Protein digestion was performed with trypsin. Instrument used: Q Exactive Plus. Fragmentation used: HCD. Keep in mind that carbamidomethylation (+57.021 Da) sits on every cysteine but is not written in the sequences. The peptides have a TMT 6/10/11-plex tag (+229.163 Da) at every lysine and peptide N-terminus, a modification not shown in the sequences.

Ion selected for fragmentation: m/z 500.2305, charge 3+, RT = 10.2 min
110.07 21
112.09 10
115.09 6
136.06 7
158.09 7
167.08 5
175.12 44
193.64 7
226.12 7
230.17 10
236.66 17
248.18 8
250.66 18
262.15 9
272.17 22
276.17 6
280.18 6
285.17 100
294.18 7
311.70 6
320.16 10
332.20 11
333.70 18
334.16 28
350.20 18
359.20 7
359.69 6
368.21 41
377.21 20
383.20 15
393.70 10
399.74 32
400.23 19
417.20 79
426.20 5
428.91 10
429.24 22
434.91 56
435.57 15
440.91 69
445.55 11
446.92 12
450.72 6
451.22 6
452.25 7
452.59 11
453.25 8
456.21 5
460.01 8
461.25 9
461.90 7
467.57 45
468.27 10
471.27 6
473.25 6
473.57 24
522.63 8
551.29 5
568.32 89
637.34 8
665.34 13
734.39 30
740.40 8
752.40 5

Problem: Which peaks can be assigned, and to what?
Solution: 175.12 y1, 400.23 y3, 471.27 y4, 568.32 y5, 193.64 b1^2+, 250.66 b2^2+, 334.16 b3^2+, 158.09 y1-NH3, 383.20 y3-NH3, 551.29 y5-NH3, 637.34 y6-H3PO4, 734.39 y7-H3PO4, 285.17 b3-H3PO4^2+, 333.70 b4-H3PO4^2+, 417.20 b5-H3PO4^2+, 467.57 prec-H3PO4^3+, 226.12 int(PQ), 112.09 R-NH3 immonium, 230.17 intact tag

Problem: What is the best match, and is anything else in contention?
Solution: {"RNS[Phospho]PS[Phospho]PAPQR": 0.99}

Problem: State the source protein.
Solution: Serine/arginine repetitive matrix protein 1 (srrm1, E7F1X7), residues 645 to 654.